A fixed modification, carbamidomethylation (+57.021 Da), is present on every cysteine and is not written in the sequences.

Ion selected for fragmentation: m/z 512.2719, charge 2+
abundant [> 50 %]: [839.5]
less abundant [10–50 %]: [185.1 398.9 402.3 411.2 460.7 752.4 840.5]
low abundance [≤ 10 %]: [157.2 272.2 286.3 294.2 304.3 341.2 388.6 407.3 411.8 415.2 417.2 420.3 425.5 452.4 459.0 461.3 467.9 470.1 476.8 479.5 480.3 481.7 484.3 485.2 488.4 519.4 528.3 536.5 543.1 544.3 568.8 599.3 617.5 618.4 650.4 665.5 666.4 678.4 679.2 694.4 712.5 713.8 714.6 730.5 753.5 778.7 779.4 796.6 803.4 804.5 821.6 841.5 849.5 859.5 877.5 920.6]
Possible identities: {"ALSSEELFK": "secure"}
Chemical formula: C46H74N10O16; Calculated monoisotopic mass: 1022.5284 Da; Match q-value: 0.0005
Ion assignments: {"157.2": "a2", "185.1": "b2", "272.2": "b3", "294.2": "y2", "407.3": "y3", "411.2": "y7-H2O(2+)", "420.3": "y7(2+)", "467.9": "y8-H2O(2+)", "476.8": "y8(2+)", "519.4": "y4-NH3", "536.5": "y4", "665.5": "y5", "666.4": "y5 13C", "752.4": "y6", "753.5": "y6 13C", "821.6": "y7-H2O", "839.5": "y7", "840.5": "y7 13C", "849.5": "a8", "859.5": "b8-H2O", "877.5": "b8"}

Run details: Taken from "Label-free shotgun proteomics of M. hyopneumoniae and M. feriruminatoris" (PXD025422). Species listed for the study: Mesomycoplasma hyopneumoniae 232 and Mycoplasma feriruminatoris. Sample conditions: strain: 232; material: cells; medium: Hayflick medium without glucose with 0.5% sodium pyruvate; time: 48 h growth. Digestion was done with trypsin. Spectra were acquired by CID fragmentation; the instrument was LTQ Orbitrap Velos. Fragment masses are of low resolution, good to about 0.5 m/z.